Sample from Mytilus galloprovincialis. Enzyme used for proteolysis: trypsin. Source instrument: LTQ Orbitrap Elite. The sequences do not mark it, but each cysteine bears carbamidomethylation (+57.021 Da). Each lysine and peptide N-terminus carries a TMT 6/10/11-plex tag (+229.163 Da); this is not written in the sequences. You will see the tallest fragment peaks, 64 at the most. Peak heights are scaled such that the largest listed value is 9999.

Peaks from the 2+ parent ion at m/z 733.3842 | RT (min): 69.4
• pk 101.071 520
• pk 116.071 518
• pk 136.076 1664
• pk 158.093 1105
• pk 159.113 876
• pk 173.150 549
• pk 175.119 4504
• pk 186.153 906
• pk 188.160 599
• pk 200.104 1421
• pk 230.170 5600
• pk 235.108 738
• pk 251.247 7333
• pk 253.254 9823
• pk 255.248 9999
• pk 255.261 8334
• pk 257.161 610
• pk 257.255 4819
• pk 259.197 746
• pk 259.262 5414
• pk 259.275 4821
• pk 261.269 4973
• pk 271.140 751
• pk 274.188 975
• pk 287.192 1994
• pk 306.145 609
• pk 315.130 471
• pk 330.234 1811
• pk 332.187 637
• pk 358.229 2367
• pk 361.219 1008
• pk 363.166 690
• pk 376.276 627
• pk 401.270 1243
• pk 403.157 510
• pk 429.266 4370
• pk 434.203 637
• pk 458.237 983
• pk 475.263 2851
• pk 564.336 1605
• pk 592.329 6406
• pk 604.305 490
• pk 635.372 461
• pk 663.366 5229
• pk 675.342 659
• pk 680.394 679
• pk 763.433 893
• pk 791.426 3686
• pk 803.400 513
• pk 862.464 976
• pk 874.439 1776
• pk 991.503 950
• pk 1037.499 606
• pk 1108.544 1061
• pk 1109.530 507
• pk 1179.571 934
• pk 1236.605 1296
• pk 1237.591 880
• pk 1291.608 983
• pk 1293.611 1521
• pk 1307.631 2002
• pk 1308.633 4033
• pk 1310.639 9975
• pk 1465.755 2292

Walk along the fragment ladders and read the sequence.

The precursor ion at m/z 733.3842 carries charge 2+, so its neutral mass is 1464.754 Da.

y series, read from the C-terminus, starting from water plus a proton (19.018):
y1 175.119: +156.101 = R
y2 274.188: +99.069 = V
y3 361.219: +87.031 = S
y4 475.263: +114.044 = N
y5 604.305: +129.042 = E
y6 675.342: +71.037 = A
y7 803.400: +128.058 = Q
y8 874.439: +71.039 = A
y9 1037.499: +163.060 = Y
y10 1108.544: +71.045 = A
y11 1179.571: +71.027 = A
From the last y ion to the whole peptide (MH+): 286.19 = G with the terminal +229.16

b ladder from the N-terminus, baseline proton = 1.007:
b1 287.192: +286.185 = G with the terminal +229.16
b2 358.229: +71.037 = A
b3 429.266: +71.037 = A
b4 592.329: +163.063 = Y
b5 663.366: +71.037 = A
b6 791.426: +128.060 = Q
b7 862.464: +71.038 = A
b8 991.503: +129.039 = E

Peptide: GAAYAQAENSVR | calculated mass: 1464.752 Da.

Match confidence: confident
Peak labels: 592.329 (b4) | 230.170 (tag ion) | 663.366 (b5) | 175.119 (y1) | 429.266 (b3) | 791.426 (b6) | 475.263 (y4) | 358.229 (b2) | 1465.755 (prec) | 287.192 (b1) | 330.234 (a2) | 874.439 (y8) | 136.076 (immonium Y) | 564.336 (a4) | 401.270 (a3) | 158.093 (y1-NH3) | 1108.544 (y10) | 361.219 (y3) | 458.237 (y4-NH3) | 862.464 (b7) | 274.188 (y2) | 991.503 (b8) | 1179.571 (y11) | 763.433 (a6) | 271.140 (internal-AQA) | 259.197 (a1) | 363.166 (internal-YAQ) | 675.342 (y6) | 434.203 (internal-AYAQ) | 257.161 (y2-NH3) | 306.145 (internal-AAY) | 1037.499 (y9) | 101.071 (immonium Q) | 803.400 (y7) | 604.305 (y5) | 315.130 (internal-AEN) | 635.372 (a5)